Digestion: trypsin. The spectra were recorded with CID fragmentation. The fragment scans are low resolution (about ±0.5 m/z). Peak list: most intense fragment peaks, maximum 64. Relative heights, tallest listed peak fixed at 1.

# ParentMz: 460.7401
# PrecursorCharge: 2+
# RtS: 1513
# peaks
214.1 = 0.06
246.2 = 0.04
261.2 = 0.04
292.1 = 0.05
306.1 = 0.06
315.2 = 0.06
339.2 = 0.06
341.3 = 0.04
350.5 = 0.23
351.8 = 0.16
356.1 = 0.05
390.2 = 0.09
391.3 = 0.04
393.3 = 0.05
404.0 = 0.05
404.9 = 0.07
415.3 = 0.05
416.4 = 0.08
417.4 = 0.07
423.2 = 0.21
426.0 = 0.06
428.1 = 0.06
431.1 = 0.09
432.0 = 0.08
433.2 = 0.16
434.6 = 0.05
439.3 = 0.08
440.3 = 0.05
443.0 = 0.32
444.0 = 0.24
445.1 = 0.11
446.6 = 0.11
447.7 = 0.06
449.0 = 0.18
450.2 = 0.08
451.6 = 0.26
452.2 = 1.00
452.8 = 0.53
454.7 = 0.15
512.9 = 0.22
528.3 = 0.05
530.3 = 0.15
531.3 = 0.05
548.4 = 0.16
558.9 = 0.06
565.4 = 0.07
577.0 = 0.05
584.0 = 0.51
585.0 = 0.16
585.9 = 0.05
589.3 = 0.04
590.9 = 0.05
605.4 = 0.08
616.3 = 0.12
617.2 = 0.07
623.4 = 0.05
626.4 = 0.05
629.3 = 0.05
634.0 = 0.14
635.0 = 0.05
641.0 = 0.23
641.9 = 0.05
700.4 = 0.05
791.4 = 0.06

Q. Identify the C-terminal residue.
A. Arginine, i.e. R.

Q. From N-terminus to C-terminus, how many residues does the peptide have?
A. 8 residues.

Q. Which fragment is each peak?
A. 246.2 [y2 +AR] | 393.3 [y3 +F] | 530.3 [y4 +H] | 629.3 [y5 +V] | 700.4 [y6 +A] | 292.1 [b3 +GYA] | 528.3 [b5 +VH] | 452.2 [precursor-18(2+)] | 531.3 [y4 M+1]

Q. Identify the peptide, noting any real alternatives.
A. GYAVHFAR
How sure: 99%

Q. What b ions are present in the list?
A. b3 and b5.

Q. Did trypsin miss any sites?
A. Count: 0.

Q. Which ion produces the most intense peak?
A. The ion at m/z 452.2 is precursor-18(2+), corresponding to the whole peptide after loss of water.

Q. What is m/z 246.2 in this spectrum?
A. Ion y2 is the peak at m/z 246.2: the last 2 residues (AR), charge 1+.